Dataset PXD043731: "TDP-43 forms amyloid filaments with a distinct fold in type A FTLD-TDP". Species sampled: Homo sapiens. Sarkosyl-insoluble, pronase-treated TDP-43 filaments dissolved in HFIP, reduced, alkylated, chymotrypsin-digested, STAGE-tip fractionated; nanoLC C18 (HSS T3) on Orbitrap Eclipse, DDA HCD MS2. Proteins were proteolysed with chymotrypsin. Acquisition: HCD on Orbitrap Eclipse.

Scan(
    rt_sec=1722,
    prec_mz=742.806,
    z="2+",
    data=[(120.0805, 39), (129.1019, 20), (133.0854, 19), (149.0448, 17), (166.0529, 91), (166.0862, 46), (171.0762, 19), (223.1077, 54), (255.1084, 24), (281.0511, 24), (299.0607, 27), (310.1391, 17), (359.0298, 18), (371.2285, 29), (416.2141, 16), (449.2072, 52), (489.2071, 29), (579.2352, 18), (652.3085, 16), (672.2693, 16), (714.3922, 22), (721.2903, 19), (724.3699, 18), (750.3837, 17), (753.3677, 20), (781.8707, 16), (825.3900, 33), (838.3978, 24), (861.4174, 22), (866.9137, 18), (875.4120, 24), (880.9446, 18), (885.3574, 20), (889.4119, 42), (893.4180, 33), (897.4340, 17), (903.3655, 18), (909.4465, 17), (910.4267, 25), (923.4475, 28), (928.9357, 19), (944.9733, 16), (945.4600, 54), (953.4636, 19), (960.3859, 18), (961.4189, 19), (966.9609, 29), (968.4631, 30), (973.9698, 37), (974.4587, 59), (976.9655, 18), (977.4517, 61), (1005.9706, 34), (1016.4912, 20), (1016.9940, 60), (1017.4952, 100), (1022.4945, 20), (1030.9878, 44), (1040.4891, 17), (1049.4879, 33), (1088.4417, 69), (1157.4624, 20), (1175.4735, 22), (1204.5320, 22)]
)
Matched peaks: 166.0862 is y1 +F; 223.1077 is y2 +G; 310.1391 is y3 +S; 672.2693 is b7; 903.3655 is b10 +SGS; 960.3859 is b11 +G; 1088.4417 is b12 +Q; 1175.4735 is b13 +S; 885.3574 is b10-H2O; 1157.4624 is b13-H2O; 579.2352 is b13-H2O++; 120.0805 is imm. F
Possible identities:
1. SGFGQ[Deamidated]HGSGSGQSSGF: fairly confident, 85%
Modifications: deamidation on Q5; Molecular formula: C61H85N19O25; Share of listed intensity explained: 19%; Backbone bonds with an ion: 7 of 15